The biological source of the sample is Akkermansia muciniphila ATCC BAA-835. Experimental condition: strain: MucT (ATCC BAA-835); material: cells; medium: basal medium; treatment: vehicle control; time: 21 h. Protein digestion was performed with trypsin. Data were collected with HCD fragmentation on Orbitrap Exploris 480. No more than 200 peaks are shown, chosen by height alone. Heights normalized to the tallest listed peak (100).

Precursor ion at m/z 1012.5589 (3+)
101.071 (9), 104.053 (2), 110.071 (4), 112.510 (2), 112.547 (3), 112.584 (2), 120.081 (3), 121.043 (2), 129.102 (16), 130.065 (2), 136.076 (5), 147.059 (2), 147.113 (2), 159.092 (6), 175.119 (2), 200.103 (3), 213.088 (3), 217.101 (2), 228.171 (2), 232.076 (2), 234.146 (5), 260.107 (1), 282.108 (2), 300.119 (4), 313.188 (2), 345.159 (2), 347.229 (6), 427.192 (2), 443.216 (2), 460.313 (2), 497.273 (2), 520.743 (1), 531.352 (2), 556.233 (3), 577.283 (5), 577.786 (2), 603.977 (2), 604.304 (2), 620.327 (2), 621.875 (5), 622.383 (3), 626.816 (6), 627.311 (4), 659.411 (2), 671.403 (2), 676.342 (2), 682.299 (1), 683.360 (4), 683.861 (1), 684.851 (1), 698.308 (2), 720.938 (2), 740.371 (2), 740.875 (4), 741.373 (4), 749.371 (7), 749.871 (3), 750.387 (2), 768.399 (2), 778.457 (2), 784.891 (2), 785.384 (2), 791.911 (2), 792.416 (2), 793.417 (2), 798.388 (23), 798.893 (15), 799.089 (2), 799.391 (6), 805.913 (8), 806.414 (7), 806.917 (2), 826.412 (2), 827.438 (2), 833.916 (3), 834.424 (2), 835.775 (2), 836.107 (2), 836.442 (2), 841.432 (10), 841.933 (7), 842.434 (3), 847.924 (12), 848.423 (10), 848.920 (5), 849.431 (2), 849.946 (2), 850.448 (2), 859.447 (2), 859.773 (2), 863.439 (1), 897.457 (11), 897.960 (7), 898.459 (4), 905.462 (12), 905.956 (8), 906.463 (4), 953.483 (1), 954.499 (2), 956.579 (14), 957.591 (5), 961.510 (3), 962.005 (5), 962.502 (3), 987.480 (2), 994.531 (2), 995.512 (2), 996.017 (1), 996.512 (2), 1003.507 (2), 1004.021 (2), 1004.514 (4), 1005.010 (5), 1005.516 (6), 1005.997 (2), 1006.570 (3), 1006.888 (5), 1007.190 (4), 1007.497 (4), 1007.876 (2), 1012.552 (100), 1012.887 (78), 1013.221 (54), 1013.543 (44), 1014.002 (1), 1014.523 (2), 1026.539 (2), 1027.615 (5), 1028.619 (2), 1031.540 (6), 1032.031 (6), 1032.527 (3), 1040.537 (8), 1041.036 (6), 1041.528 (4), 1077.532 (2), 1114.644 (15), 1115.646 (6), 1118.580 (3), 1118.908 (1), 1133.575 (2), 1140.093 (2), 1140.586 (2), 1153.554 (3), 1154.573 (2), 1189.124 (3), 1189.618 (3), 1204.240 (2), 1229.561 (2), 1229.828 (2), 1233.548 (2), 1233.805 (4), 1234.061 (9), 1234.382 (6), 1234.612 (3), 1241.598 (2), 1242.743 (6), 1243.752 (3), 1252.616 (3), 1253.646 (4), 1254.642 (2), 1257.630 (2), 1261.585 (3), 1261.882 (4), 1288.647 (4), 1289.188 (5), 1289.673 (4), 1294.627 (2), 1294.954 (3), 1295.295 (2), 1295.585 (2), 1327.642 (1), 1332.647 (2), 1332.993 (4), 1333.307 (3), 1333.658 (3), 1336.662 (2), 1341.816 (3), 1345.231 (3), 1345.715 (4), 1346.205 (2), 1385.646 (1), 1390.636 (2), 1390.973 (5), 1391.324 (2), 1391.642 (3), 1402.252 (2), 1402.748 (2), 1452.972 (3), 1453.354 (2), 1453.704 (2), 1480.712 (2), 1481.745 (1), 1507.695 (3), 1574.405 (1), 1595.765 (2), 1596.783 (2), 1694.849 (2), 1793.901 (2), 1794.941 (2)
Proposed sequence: MQLGHDRMAIVLDDVVKSAPTVQAILSK
Confidence: probable, 90%
Next best: n/a
Modifications: none | Matched intensity: 58% | Taxon: Akkermansia muciniphila
Peak annotations:
| m/z | ion |
|---|---|
| 147.113 | y1 |
| 234.146 | y2 |
| 347.229 | y3 |
| 460.313 | y4 |
| 531.352 | y5 |
| 659.411 | y6 |
| 956.579 | y9 |
| 1027.615 | y10 |
| 1114.644 | y11 |
| 1242.743 | y12 |
| 621.875 | y12++ |
| 1341.816 | y13 |
| 671.403 | y13++ |
| 720.938 | y14++ |
| 778.457 | y15++ |
| 260.107 | b2 |
| 682.299 | b6 |
| 520.743 | b9++ |
| 1153.554 | b10 |
| 577.283 | b10++ |
| 1252.616 | b11 |
| 626.816 | b11++ |
| 683.360 | b12++ |
| 740.875 | b13++ |
| 1595.765 | b14 |
| 798.388 | b14++ |
| 1694.849 | b15 |
| 847.924 | b15++ |
| 1793.901 | b16 |
| 897.457 | b16++ |
| 961.510 | b17++ |
| 1005.010 | b18++ |
| 1040.537 | b19++ |
| 1189.124 | b22++ |
| 1345.231 | b25++ |
| 129.102 | y1-H2O |
| 1234.612 | b11-H2O |
| 996.512 | b18-NH3++ |
| 1031.540 | b19-H2O++ |
| 1006.888 | prec-NH3+++ |
| 1012.552 | prec+++ |
| 200.103 | int QA |
| 228.171 | int VK |
| 313.188 | int QAI |
| 443.216 | int VLDD |
| 497.273 | int PTVQA |
| 101.071 | imm. Q |
| 104.053 | imm. M |
| 110.071 | imm. H |
| 577.786 | b10++ isotope |
| 683.861 | b12++ isotope |
| 741.373 | b13++ isotope |
| 798.893 | b14++ isotope |
| 799.391 | b14++ 2nd isotope |
| 848.423 | b15++ isotope |
| 848.920 | b15++ 2nd isotope |
| 897.960 | b16++ isotope |
| 898.459 | b16++ 2nd isotope |
| 962.005 | b17++ isotope |
| 962.502 | b17++ 2nd isotope |
| 1005.516 | b18++ isotope |
| 1012.887 | prec+++ isotope |
| 1013.221 | prec+++ 2nd isotope |
| 1028.619 | y10 isotope |
| 1041.036 | b19++ isotope |
| 1041.528 | b19++ 2nd isotope |
| 1115.646 | y11 isotope |
| 1189.618 | b22++ isotope |
| 1243.752 | y12 isotope |